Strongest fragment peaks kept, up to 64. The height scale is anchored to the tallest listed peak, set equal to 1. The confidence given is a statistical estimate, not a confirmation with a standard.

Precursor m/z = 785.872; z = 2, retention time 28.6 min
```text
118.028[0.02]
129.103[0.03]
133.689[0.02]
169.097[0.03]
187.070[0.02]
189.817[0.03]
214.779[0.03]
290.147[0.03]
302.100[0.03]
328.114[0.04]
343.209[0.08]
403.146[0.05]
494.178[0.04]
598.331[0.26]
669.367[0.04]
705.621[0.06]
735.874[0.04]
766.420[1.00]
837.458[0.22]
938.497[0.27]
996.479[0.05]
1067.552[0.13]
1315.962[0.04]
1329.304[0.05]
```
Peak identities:
343.21: y3 +PAR
598.33: y6 +PGT
669.37: y7 +A
766.42: y8 +P
837.46: y9 +A
938.50: y10 +T
1067.55: y11 +E
187.07: b2 +GE
302.10: b3 +D
403.15: b4 +T
169.10: int AP
Leading candidate: GEDTTETAPAPGTPAR, 0.99
Modified residues: none
Elemental formula: C64H103N19O27
Theoretical neutral mass: 1569.7271 Da
Explained intensity: 82%
Backbone bonds with an ion: 10 of 15
Residues the ladder does not order: G1-E2, P11-T13, P14-R16

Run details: Organism: Homo sapiens. MS/MS fragmentation: HCD.